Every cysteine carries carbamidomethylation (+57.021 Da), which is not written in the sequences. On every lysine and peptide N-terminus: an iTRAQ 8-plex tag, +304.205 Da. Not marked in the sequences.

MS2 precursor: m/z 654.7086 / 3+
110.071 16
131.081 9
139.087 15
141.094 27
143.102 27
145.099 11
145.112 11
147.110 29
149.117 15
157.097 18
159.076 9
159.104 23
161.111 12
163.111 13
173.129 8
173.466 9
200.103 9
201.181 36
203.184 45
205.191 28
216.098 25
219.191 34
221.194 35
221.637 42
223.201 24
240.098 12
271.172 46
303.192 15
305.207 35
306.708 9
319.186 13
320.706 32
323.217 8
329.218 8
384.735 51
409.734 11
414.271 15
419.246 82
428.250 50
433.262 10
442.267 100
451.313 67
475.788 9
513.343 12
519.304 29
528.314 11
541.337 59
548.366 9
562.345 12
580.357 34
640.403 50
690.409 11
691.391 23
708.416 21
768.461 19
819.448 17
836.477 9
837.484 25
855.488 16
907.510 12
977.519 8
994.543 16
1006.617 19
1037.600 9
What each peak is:
110.071 imm H
131.081 internal-SA-CO
159.076 internal-SA
200.103 internal-AQ
216.098 internal-QS
221.637 b_1 2+
271.172 b_2 2+
320.706 b_3 2+
384.735 b_4 2+
409.734 y_4-H2O 2+
414.271 a_1
419.246 b_5-H2O 2+
428.250 b_5 2+
442.267 b_1
451.313 y_1
475.788 b_6-H2O 2+
513.343 a_2
519.304 b_7-H2O 2+
528.314 b_7 2+
541.337 b_2
562.345 y_2-H2O
580.357 y_2
640.403 b_3
690.409 y_3-H2O
691.391 y_3-NH3
708.416 y_3
768.461 b_4
819.448 y_4-NH3
836.477 y_4
837.484 b_5-H2O
855.488 b_5
907.510 y_5
977.519 y_6-NH3
994.543 y_6
1037.600 b_7-H2O
Sequence: HVVQSISAQQEK
Estimated probability: 99%
Alternative assignments: none found
Monoisotopic mass: 1961.1155 Da | Error: -5.9 ppm | Backbone bonds with an ion: 11 of 11 | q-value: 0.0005 | Measured neutral mass: 1961.104 Da | Stretches of unproven order: none

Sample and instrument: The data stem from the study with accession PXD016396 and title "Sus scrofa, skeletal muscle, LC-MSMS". The biological material was derived from Sus scrofa domesticus. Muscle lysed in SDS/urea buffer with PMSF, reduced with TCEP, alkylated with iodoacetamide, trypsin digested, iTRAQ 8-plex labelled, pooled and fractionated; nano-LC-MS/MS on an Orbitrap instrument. Sample details: run type: fraction series; strain: Duroc x Landrace x Large White crossbred; material: longissimus dorsi skeletal muscle; multiplexed diets: control (1.31% lysine), lysine deficiency (0.83% lysine), lysine rescue, pooled reference; fraction: 14. The digestion used trypsin. Measured on Orbitrap Fusion (HCD).